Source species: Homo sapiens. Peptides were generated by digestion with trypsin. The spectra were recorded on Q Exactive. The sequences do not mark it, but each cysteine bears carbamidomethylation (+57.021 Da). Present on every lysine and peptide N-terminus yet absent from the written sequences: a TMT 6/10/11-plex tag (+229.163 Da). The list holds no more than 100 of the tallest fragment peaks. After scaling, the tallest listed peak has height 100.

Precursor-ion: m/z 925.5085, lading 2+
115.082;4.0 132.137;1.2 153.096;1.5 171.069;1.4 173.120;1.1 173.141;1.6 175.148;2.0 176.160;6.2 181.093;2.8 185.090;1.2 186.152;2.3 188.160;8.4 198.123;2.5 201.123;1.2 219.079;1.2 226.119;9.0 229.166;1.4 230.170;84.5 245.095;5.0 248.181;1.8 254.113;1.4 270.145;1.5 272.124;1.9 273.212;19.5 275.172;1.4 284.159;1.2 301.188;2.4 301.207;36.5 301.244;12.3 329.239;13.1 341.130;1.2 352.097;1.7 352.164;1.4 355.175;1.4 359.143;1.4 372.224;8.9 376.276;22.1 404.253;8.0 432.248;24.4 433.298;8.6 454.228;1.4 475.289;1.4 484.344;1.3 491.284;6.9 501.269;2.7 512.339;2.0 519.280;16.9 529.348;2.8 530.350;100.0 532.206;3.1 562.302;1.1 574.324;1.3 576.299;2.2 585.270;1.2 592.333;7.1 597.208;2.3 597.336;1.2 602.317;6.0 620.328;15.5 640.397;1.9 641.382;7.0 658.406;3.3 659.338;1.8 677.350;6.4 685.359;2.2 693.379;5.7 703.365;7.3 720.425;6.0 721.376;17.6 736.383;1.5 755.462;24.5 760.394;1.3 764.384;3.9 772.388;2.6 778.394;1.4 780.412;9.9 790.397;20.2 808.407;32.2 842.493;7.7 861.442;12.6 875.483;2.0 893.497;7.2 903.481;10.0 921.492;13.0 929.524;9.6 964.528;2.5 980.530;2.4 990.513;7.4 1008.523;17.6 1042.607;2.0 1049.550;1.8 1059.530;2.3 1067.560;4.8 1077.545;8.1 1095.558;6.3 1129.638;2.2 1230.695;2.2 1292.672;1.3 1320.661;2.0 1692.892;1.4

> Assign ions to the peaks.
y1 +K	376.276
y2 +G	433.298
y3 +P	530.350
y4 +Q	658.406
y5 +P	755.462
y6 +S	842.493
y7 +S	929.524
y8 +I	1042.607
y9 +S	1129.638
y10 +T	1230.695
b1 +A	301.207
b2 +M	432.248
b3 +S	519.280
b4 +T	620.328
b5 +T	721.376
b6 +S	808.407
b7 +I	921.492
b8 +S	1008.523
b9 +S	1095.558
b11 +PQ	1320.661
y3-H2O	512.339
y4-H2O	640.397
y4-NH3	641.382
b3-H2O	501.269
b4-H2O	602.317
b5-H2O	703.365
b6-H2O	790.397
b7-H2O	903.481
b8-H2O	990.513
b9-H2O	1077.545
a1	273.212
a2	404.253
a3	491.284
a4	592.333
a5	693.379
a6	780.412
a7	893.497
a8	980.530
a9	1067.560
a11	1292.672
int. SP	185.090
int. PQ-CO	198.123
int. SI	201.123
int. MS	219.079
int. PQ	226.119
int. SSP-H2O	254.113
int. SSP	272.124
cleaved tag	230.170

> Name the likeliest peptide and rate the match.
#1 AMSTTSISSPQPGK [99%]